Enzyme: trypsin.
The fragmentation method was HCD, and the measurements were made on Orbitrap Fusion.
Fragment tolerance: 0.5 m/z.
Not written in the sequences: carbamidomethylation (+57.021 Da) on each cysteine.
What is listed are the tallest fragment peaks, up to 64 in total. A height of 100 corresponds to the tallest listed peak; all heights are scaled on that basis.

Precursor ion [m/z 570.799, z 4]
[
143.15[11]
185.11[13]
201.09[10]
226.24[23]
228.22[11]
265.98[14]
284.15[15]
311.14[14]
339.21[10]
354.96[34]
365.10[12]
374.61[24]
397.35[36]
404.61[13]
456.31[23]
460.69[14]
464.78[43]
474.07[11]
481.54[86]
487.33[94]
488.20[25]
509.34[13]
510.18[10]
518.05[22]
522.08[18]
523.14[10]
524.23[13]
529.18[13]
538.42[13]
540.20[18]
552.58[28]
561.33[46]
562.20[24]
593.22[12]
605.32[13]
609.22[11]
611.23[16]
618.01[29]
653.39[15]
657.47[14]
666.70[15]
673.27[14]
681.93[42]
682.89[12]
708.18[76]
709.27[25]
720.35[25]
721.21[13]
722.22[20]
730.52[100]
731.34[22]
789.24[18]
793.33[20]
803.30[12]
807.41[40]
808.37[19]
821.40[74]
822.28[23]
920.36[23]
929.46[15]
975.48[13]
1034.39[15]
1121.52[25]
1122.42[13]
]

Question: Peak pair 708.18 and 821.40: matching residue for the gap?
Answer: For a gap of 113.22, the match is leucine or isoleucine (L/I), with residue mass 113.08.

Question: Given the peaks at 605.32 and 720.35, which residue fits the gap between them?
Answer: The residue matching the gap of 115.03 is aspartate (D), residue mass 115.03.

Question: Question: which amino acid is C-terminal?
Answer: K = lysine.

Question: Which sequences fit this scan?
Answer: AVGHLDDLPGALSNLSDLHAHK, 0.99

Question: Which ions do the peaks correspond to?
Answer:
mz,ion
730.52,y14++
487.33,y14+++
708.18,b7
821.40,b8
561.33,y10++
681.93,y13++
807.41,y7
354.96,b7++
618.01,y11++
709.27,b7 iso1
720.35,y6
1121.52,y10
822.28,b8 iso1
920.36,y8
793.33,a8
808.37,y7 iso1
1034.39,y9
284.15,y2
653.39,y12++
460.69,y8++
721.21,y6 iso1
605.32,y5
1122.42,y10 iso1
975.48,b10
365.10,b4
593.22,b6
228.22,b3

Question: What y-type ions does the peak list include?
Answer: y2, y5, y6, y7, y8, y9, y10, y11, y12, y13 and y14.

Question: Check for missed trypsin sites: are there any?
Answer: None were missed.

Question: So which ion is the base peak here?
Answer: m/z 730.52 is assigned as y14++, that is, the last 14 residues (PGALSNLSDLHAHK), charge 2+.